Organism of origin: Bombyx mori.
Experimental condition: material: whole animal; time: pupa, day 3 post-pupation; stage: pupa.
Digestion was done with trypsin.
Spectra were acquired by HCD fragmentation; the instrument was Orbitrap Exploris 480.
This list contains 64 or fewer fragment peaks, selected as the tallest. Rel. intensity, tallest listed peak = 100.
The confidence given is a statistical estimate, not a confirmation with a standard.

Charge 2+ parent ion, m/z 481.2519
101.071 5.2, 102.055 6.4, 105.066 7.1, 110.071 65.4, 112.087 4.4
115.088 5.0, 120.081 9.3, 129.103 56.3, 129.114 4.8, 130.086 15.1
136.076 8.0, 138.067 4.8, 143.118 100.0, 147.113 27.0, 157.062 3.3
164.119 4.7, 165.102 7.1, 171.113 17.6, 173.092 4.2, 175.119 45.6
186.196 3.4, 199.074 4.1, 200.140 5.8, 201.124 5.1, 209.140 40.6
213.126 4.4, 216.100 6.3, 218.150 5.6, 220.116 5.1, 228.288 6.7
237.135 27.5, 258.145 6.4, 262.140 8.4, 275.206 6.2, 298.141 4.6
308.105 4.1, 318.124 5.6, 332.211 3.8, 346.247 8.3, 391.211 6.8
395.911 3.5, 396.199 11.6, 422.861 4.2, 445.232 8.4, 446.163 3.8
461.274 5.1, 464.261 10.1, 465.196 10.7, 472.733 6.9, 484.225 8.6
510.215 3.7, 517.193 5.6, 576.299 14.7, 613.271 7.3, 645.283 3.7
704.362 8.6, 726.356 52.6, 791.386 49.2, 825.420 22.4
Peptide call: GISQDDAKK 99%
PTMs: none | Error: +1.7 ppm | Bond coverage: 7 of 8 | Precursor neutral mass: 960.489 Da | Order not fixed by the main ion series: G1-I2
Explained peaks:
101.071	Q immonium
129.103	y1-H2O
130.086	y1-NH3
143.118	a2
147.113	y1
171.113	b2
258.145	b3
275.206	y2
346.247	y3
396.199	y7++
461.274	y4
472.733	parent-NH3++
576.299	y5
704.362	y6
791.386	y7